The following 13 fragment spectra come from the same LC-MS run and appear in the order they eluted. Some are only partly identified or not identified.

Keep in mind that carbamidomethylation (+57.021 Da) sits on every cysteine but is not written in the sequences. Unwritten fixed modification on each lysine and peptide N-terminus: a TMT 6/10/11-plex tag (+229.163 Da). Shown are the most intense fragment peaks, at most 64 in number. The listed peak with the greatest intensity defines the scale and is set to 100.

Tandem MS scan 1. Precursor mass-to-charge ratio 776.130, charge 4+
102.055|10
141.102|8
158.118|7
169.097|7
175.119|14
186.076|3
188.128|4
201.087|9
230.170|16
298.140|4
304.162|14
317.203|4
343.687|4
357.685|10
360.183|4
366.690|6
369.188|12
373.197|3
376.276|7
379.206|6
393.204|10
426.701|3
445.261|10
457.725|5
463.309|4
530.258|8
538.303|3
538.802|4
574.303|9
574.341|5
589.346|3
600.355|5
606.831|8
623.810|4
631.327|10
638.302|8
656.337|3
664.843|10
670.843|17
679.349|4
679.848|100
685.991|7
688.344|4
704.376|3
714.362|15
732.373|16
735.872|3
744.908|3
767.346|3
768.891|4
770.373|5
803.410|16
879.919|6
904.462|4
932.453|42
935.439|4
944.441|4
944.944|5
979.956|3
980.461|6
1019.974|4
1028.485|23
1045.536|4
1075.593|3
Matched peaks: 932.453 [b7], 1028.485 [y15++], 230.170 [tag ion], 732.373 [b5], 803.410 [b6], 714.362 [b5-H2O], 304.162 [y2], 175.119 [y1], 102.055 [Imm-E], 445.261 [b2], 631.327 [b4], 574.303 [b3], 201.087 [int(AE)], 141.102 [int(PA-CO)], 606.831 [y8++], 530.258 [y4], 169.097 [int(PA)], 685.991 [y15+++], 980.461 [y14++ M+1], 879.919 [y12++], 944.944 [y13++ M+1], 904.462 [a7], 1045.536 [b8], 1019.974 [y15-NH3++], 935.439 [y13-H2O++], 538.802 [y7++ M+1], 298.140 [int(PAE)], 944.441 [y13++], 317.203 [b1], 979.956 [y14++], 538.303 [y7++], 1075.593 [y7], 704.376 [a5], 735.872 [y10++]
Interpretation: SQEGTAEIPAECQEEHSKTPEER via the M+1 peak - 99%

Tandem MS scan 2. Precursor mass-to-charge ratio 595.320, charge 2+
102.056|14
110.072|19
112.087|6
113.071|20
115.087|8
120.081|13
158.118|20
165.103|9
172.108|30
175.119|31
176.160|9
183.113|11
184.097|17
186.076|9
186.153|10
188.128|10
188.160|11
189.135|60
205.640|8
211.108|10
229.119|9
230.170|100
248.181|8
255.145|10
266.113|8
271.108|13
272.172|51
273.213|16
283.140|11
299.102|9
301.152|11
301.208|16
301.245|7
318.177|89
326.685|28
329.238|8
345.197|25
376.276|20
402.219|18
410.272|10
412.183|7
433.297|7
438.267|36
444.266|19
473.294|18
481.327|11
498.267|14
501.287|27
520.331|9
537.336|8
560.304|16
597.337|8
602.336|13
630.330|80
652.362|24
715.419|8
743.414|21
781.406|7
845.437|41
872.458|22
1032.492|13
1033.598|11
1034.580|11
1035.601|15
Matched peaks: 230.170 [tag ion], 318.177 [y2], 630.330 [b4], 845.437 [y7], 175.119 [y1], 501.287 [b3], 345.197 [b1], 872.458 [b6], 743.414 [b5], 402.219 [b2], 473.294 [a3], 560.304 [y4], 102.056 [Imm-E], 602.336 [a4], 301.152 [y2-NH3], 715.419 [a5], 112.087 [Imm-R-NH3]
Interpretation: DGVEIEE[+14.0157]R - 55%; or DGVEIEER[+14.0157] - 35%

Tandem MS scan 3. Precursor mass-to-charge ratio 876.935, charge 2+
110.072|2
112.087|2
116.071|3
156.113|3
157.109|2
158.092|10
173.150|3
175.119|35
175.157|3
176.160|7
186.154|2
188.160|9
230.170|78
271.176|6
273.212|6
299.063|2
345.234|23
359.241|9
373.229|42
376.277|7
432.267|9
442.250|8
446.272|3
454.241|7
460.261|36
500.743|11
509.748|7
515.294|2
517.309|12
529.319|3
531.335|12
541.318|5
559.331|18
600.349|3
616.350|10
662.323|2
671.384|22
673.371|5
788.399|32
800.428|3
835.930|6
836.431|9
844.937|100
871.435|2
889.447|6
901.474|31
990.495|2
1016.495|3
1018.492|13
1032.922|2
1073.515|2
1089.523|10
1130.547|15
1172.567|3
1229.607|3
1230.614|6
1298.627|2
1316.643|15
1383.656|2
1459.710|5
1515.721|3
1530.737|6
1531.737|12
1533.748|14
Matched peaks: 844.937 [prec-CH4SO++], 230.170 [tag ion], 373.229 [b1], 460.261 [b2], 175.119 [y1], 788.399 [b6], 901.474 [y9-CH4SO], 345.234 [a1], 671.384 [y7-CH4SO], 559.331 [b3], 1130.547 [y12-CH4SO], 1316.643 [y14-CH4SO], 1018.492 [b8], 531.335 [a3], 517.309 [y5], 616.350 [b4], 158.092 [y1-NH3], 1089.523 [b9], 432.267 [a2], 359.241 [y3], 442.250 [b2-H2O], 889.447 [b7], 271.176 [y2-NH3], 541.318 [b3-H2O], 673.371 [b5], 446.272 [y4], 1016.495 [y10-CH4SO], 800.428 [y8-CH4SO], 1229.607 [y13-CH4SO], 600.349 [y6-CH4SO], 1172.567 [b10-CH4SO], 112.087 [Imm-R-NH3], 871.435 [b7-H2O], 157.109 [y1-H2O], 990.495 [a8]
Interpretation: E[+14.0157]SVGGDTEAM[+15.9949]ASALR - 90%

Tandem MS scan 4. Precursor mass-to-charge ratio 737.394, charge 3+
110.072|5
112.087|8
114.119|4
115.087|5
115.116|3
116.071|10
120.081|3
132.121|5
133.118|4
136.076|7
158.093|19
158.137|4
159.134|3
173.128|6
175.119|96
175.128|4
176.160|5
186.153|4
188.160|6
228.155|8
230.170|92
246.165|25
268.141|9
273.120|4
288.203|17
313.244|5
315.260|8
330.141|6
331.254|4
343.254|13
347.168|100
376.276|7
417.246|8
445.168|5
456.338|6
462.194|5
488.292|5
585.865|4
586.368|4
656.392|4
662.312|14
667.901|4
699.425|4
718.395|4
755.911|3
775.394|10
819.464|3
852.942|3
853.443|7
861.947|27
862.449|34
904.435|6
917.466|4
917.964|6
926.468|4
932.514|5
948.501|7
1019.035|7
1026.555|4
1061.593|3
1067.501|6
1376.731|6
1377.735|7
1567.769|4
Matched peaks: none
Interpretation: unassigned

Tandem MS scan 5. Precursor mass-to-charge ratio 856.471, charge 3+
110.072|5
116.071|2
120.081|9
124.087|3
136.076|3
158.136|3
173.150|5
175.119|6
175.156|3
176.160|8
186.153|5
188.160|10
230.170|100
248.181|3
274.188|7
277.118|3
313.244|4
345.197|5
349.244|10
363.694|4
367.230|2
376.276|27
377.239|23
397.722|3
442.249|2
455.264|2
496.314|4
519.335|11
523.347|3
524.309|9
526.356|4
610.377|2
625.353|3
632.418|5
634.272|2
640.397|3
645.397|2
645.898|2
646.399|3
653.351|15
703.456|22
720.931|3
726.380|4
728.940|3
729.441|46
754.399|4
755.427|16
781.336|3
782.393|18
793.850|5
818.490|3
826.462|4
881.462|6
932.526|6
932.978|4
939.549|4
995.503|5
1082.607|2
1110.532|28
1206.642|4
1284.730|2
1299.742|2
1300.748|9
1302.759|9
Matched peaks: 230.170 [tag ion], 729.441 [y9++], 1110.532 [b7], 376.276 [y1], 377.239 [b1], 703.456 [y4], 782.393 [b4], 755.427 [int(PAKND)], 653.351 [b3], 519.335 [y2], 349.244 [a1], 120.081 [Imm-F], 524.309 [b2], 881.462 [b5], 932.526 [y6], 632.418 [y3], 995.503 [b6], 496.314 [a2], 754.399 [a4], 932.978 [b12++], 526.356 [int(PAK)], 826.462 [int(PAKNDA)], 640.397 [int(PAKN)], 625.353 [a3], 720.931 [y9-NH3++], 646.399 [y7++ M+2], 818.490 [y5], 277.118 [int(FE)], 645.898 [y7++ M+1], 645.397 [y7++]
Interpretation: FFEEVNDPAKNDALE[+14.0157]K - 90%

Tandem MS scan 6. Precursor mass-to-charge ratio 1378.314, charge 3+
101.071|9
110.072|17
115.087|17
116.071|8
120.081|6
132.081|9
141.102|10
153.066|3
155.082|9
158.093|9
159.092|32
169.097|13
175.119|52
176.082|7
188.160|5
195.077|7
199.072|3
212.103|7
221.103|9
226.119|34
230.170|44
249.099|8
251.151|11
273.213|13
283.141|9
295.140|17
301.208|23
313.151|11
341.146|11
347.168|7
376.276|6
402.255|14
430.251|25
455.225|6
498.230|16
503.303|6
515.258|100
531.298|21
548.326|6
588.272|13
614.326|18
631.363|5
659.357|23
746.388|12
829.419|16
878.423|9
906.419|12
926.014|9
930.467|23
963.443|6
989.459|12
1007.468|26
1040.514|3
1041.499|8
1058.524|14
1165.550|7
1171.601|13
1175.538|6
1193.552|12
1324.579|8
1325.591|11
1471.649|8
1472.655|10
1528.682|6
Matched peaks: 515.258 [y5], 175.119 [y1], 230.170 [tag ion], 226.119 [int(PQ)], 159.092 [Imm-W], 1007.468 [b7], 430.251 [b2], 659.357 [b4], 301.208 [b1], 930.467 [y9], 531.298 [b3], 614.326 [y6], 110.072 [Imm-H], 295.140 [int(PQS-H2O)], 829.419 [y8], 498.230 [y5-NH3], 1058.524 [y10], 402.255 [a2], 273.213 [a1], 1171.601 [y11], 169.097 [int(PA)], 1193.552 [b8], 906.419 [b6], 746.388 [b5], 989.459 [b7-H2O], 251.151 [int(HL)], 313.151 [int(PQS)], 1325.591 [b9 M+1], 341.146 [int(PAGD)], 141.102 [int(PA-CO)], 1472.655 [b10 M+1], 101.071 [Imm-Q], 878.423 [a6], 155.082 [int(GP)], 283.141 [int(GPQ)], 158.093 [y1-NH3], 1041.499 [y10-NH3], 1324.579 [b9], 1471.649 [b10], 212.103 [int(NP)], 347.168 [y3], 1165.550 [a8], 1175.538 [b8-H2O], 503.303 [a3], 120.081 [Imm-F], 1528.682 [b11], 631.363 [a4], 1040.514 [y10-H2O]
Interpretation: AETQSCTWMFGPQSLNPAEGSGEQHLQTSQVPAGDR via the M+2 peak - 98%

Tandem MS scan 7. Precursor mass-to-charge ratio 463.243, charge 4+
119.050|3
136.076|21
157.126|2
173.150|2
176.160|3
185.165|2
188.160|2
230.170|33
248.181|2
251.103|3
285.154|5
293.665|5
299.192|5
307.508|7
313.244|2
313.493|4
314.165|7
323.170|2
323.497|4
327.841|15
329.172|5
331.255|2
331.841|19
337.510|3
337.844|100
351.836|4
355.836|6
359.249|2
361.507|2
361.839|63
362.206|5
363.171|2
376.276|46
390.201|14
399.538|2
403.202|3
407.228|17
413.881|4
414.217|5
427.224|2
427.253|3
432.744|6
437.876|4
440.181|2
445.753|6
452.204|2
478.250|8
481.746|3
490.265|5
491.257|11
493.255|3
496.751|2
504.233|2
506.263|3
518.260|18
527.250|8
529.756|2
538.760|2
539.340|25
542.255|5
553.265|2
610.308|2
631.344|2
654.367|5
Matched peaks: 376.276 [y1], 230.170 [tag ion], 539.340 [y2], 136.076 [Imm-Y], 518.260 [b2], 390.201 [b1], 362.206 [a1], 490.265 [a2], 403.202 [y4++], 631.344 [b3], 359.249 [y1-NH3], 452.204 [y5-NH3++], 504.233 [y6++], 610.308 [y8++]
Interpretation: CQILVSDIDYK + a calcium ion in place of two protons (+37.947 Da) (site open) - 90%

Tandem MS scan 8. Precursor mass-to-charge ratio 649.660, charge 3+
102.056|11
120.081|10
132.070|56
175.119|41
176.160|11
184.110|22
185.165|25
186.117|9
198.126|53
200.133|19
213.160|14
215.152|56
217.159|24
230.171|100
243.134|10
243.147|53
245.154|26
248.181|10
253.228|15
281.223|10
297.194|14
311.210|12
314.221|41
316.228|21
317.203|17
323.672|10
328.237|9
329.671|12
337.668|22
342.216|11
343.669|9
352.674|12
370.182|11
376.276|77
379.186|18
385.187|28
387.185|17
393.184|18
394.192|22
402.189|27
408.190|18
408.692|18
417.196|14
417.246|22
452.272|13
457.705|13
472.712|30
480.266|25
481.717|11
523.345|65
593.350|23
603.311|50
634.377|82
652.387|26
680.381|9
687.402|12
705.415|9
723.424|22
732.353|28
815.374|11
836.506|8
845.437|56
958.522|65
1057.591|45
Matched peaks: 230.171 [tag ion], 634.377 [y3-H2O], 376.276 [y1], 523.345 [y2], 652.387 [y3], 480.266 [b2], 723.424 [y4], 317.203 [b1], 452.272 [a2], 102.056 [Imm-E], 120.081 [Imm-F], 705.415 [y4-H2O], 836.506 [y5]
Interpretation: SYHSEEM[+15.9949]IAEFK via the M+2 peak - 90%

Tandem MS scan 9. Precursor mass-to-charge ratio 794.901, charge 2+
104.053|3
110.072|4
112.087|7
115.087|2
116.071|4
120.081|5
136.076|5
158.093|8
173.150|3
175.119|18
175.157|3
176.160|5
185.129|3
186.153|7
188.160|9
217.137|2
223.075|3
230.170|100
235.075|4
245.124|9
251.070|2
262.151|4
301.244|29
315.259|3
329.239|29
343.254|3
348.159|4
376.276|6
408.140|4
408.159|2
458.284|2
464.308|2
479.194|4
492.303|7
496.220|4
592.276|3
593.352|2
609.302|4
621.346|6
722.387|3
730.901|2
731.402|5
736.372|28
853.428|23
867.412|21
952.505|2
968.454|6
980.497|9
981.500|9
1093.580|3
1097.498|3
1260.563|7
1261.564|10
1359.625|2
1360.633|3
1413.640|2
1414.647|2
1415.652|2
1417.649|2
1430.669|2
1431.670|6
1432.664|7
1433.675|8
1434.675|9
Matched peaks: 230.170 [tag ion], 301.244 [a1], 329.239 [b1], 736.372 [b4], 853.428 [y7], 867.412 [b5], 175.119 [y1], 1261.564 [y10 M+1], 981.500 [b6 M+1], 980.497 [b6], 245.124 [y2-NH3], 158.093 [y1-NH3], 492.303 [b2], 1260.563 [y10], 112.087 [Imm-R-NH3], 621.346 [b3], 968.454 [y8], 136.076 [Imm-Y], 479.194 [y4-NH3], 609.302 [y5], 262.151 [y2], 348.159 [int(LAM[+31.9898])], 235.075 [int(AM[+31.9898])], 496.220 [y4], 408.140 [int(YED)], 592.276 [y5-NH3], 104.053 [Imm-M], 722.387 [y6], 1093.580 [b7], 185.129 [int(LA)], 1097.498 [y9], 223.075 [int(M[+31.9898]S-CO)], 464.308 [a2], 952.505 [a6], 408.159 [y3-NH3], 251.070 [int(M[+31.9898]S)], 593.352 [a3]
Interpretation: VYEDMILAM[+31.9898]SR - 90%

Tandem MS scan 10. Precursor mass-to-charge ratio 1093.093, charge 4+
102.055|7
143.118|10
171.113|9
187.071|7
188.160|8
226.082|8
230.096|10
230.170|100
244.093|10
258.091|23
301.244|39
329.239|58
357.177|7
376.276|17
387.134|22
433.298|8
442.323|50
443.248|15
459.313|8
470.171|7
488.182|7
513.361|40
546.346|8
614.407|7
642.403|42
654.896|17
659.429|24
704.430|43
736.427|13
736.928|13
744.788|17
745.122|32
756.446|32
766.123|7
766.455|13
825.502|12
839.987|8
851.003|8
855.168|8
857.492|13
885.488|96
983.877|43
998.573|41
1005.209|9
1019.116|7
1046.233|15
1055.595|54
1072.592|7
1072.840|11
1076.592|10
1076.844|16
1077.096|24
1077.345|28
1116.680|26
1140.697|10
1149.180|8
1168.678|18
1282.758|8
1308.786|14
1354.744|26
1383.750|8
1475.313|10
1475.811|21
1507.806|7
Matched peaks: 230.170 [tag ion], 885.488 [b6], 329.239 [b1], 1055.595 [b8], 442.323 [b2], 704.430 [y11-CH4SO++], 642.403 [b4], 998.573 [b7], 513.361 [b3], 301.244 [a1], 756.446 [b5], 1077.345 [prec-CH4SO++++ M+3], 1354.744 [b11], 659.429 [y4-CH4SO], 1077.096 [prec-CH4SO++++ M+2], 258.091 [int(PC)], 387.134 [int(EPC)], 1168.678 [b9], 376.276 [y1], 1076.844 [prec-CH4SO++++ M+1], 1308.786 [y10-CH4SO], 736.928 [y11++ M+1], 736.427 [y11++], 766.455 [y17+++ M+1], 857.492 [a6], 825.502 [int(PVKAAE)], 244.093 [int(EN)], 143.118 [int(IG-CO)], 230.096 [int(PC-CO)], 1076.592 [prec-CH4SO++++], 1140.697 [y8-CH4SO], 1005.209 [y23+++], 171.113 [int(IG)], 226.082 [int(EN-H2O)], 459.313 [y2-CH4SO], 546.346 [y3-CH4SO], 488.182 [int(PCET)], 187.071 [int(GE)], 102.055 [Imm-E], 614.407 [a4], 766.123 [y17+++], 357.177 [int(NEI)]
Interpretation: VLAENEIGIGEPCETTEPVKAAEVPAPIRDLSM[+15.9949]K via the M+2 peak - 75%; or VLAENEIGIGEPCETTEPVKAAEVP[+15.9949]APIRDLSMK via the M+2 peak - 5%; or VLAENEIGIGEPCETTEPVKAAEVPAP[+15.9949]IRDLSMK via the M+2 peak - 5%

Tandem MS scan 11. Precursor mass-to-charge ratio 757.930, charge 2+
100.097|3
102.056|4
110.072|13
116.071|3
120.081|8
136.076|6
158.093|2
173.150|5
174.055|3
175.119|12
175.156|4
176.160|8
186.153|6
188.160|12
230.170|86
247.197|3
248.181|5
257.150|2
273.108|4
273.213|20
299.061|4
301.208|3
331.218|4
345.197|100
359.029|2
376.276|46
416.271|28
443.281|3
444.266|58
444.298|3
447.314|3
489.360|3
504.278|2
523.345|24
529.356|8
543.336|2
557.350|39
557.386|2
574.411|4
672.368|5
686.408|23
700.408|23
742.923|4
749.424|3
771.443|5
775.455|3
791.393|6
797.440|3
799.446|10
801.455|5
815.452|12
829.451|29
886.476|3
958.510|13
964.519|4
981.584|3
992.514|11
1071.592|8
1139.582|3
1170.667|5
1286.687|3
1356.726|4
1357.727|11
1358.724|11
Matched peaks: 345.197 [b1], 230.170 [tag ion], 444.266 [b2], 376.276 [y1], 557.350 [b3], 829.451 [b5], 416.271 [a2], 523.345 [y2], 700.408 [b4], 686.408 [y3], 958.510 [y5], 815.452 [y4], 992.514 [b6], 120.081 [Imm-F], 529.356 [a3], 1071.592 [y6], 136.076 [Imm-Y], 1170.667 [y7], 801.455 [a5], 273.108 [int(E[+14.0157]E)], 964.519 [a6], 102.056 [Imm-E], 749.424 [prec-NH3++], 1139.582 [b7], 797.440 [y4-H2O], 257.150 [int(IE[+14.0157])]
Interpretation: DVIE[+14.0157]EYFK - 90%

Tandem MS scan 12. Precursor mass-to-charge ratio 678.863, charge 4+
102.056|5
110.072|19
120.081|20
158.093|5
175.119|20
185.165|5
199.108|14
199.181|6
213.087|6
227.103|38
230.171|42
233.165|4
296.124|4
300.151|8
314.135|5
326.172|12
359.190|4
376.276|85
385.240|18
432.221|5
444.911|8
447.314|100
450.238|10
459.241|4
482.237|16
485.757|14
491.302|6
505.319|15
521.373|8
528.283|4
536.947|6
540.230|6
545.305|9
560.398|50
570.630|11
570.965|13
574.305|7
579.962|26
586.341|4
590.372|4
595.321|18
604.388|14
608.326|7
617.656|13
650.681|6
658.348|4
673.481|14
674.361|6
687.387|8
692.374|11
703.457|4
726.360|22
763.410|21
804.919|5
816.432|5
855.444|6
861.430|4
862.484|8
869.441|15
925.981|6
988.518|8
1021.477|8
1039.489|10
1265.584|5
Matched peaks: 230.171 [tag ion], 579.962 [b10+++], 763.410 [y6], 175.119 [y1], 120.081 [Imm-F], 869.441 [b10++], 617.656 [b11+++], 692.374 [y5], 545.305 [y4], 862.484 [y7], 444.911 [b7+++], 608.326 [y10-H2O++], 925.981 [b11++], 674.361 [b13+++], 536.947 [b9+++], 650.681 [b12+++], 158.093 [y1-NH3], 102.056 [Imm-E], 432.221 [y3], 804.919 [b9++], 528.283 [y4-NH3], 359.190 [b4++], 658.348 [b7-NH3++]
Interpretation: SERDEKEFEELVAFIQQ[+0.9840]R - 65%; or SERDEKEFEELVAFIQ[+0.9840]QR - 30%

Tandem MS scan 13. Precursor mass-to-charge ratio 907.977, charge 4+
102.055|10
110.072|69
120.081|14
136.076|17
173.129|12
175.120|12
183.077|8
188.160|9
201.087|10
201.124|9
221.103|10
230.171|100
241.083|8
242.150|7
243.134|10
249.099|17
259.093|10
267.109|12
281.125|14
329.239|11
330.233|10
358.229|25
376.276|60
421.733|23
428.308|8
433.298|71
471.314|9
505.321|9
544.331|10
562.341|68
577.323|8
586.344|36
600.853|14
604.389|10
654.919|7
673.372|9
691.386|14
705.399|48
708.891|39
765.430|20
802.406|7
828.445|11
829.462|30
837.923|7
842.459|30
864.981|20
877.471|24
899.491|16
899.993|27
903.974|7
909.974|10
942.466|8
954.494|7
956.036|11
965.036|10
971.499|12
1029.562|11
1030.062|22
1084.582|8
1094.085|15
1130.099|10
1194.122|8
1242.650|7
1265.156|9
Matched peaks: 230.171 [tag ion], 433.298 [y2], 110.072 [Imm-H], 562.341 [y3], 376.276 [y1], 705.399 [y4], 708.891 [b8++], 586.344 [b3], 829.462 [b10++], 842.459 [y5], 899.993 [b12-NH3++], 358.229 [b1], 421.733 [y5++], 1030.062 [b14++ M+1], 765.430 [b9++], 864.981 [b11++], 249.099 [int(EH-H2O)], 899.491 [b12-H2O++], 1094.085 [b15++], 600.853 [b6++], 281.125 [int(HE[+14.0157])], 173.129 [int(SL-CO)], 971.499 [y6], 267.109 [int(EH)], 956.036 [b13-H2O++], 1029.562 [b14++], 965.036 [b13++], 544.331 [y3-H2O], 259.093 [int(EE)], 243.134 [int(EL)], 201.087 [int(EA)], 102.055 [Imm-E], 330.233 [a1], 471.314 [b2], 201.124 [int(SL)], 942.466 [y15-NH3++], 241.083 [int(EE-H2O)], 1194.122 [b17++], 1084.582 [y7], 183.077 [int(EA-H2O)], 1242.650 [y9], 242.150 [int(LQ)]
Interpretation: QIDQEKSELQASLEEAEASLEHE[+14.0157]EGK - 75%; or QIDQEKSELQASLEEAEASLE[+14.0157]HEEGK - 5%

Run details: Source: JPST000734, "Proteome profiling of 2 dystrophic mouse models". Sample species: Mus musculus. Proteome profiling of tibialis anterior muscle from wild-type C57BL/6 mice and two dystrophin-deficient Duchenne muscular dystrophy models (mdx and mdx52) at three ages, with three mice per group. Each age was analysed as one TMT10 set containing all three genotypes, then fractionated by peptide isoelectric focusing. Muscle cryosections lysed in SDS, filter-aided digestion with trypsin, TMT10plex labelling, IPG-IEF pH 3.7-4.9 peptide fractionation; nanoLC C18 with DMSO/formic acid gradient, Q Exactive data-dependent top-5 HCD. Recorded for this sample: strain: C57BL/6 background; material: tibialis anterior muscle; health: mixed: healthy and Duchenne muscular dystrophy models; time: 16 weeks of age; multiplexed genotypes: wild type, mdx, mdx52 (3 mice each); fraction: IEF fraction 37. Digestion enzyme: trypsin. MS2 spectra: HCD, acquired on Q Exactive.